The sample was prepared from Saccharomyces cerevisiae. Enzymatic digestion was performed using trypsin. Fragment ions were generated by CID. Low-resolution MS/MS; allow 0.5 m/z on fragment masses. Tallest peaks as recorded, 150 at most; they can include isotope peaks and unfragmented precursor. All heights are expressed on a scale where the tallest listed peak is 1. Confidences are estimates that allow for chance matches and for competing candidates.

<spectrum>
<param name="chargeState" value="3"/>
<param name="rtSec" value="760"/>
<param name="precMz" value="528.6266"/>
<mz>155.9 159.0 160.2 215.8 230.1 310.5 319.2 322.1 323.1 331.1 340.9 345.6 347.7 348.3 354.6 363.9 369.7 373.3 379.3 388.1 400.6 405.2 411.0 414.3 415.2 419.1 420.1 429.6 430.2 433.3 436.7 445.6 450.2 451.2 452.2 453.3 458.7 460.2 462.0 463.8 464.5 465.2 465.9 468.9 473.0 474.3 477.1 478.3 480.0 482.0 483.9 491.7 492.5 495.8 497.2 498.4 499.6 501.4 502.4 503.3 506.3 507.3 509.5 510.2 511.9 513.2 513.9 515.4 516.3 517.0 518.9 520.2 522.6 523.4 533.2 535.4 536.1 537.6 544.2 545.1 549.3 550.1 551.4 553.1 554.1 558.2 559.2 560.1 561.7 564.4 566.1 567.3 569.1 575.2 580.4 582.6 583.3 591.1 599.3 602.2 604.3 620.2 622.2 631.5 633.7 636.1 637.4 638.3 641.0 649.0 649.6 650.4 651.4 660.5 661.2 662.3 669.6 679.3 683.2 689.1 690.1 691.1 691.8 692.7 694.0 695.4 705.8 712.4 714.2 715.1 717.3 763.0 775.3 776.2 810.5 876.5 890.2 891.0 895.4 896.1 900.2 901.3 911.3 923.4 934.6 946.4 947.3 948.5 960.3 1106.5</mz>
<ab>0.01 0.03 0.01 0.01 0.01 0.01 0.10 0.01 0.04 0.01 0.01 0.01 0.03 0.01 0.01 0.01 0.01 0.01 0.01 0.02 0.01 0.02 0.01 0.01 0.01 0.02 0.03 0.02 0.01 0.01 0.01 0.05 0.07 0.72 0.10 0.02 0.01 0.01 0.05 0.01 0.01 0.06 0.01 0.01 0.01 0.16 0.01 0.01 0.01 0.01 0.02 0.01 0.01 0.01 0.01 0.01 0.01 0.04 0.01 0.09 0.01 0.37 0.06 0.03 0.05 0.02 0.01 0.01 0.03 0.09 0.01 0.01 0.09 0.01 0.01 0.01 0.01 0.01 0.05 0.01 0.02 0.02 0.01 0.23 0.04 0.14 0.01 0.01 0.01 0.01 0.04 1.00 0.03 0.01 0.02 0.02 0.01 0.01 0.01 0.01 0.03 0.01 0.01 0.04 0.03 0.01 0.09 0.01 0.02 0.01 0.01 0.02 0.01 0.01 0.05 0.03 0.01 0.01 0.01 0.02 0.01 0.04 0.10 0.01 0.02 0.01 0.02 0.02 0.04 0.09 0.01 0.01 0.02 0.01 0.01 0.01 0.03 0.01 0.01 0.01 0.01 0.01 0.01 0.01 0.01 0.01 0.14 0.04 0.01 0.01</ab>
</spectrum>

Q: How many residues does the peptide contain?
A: Length: 8 residues.

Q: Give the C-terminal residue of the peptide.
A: Lysine, written K.

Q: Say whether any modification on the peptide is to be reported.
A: Yes: an iTRAQ 8-plex tag on the N-terminus and an iTRAQ 8-plex tag on K8.

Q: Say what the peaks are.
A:
  451.2 y1
  637.4 y2
  319.2 y2++
  347.7 y3++
  405.2 y4++
  419.1 b1
  661.2 b3
  890.2 b5
  445.6 b5++
  947.3 b6
  474.3 b6++
  567.3 b7++
  465.2 b6-H2O++
  558.2 b7-H2O++
  522.6 precursor-H2O+++
  159.0 Imm-W
  452.2 y1 isotope
  638.3 y2 isotope

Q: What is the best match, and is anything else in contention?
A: (itraq8)-NLENDGWK(itraq8) - confident

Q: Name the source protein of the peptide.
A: Imidazole glycerol phosphate synthase hisHF (HIS7, P33734), residues 160 to 167.

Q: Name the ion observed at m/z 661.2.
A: It is b3 at m/z 661.2: the first 3 residues (NLE), charge 1+.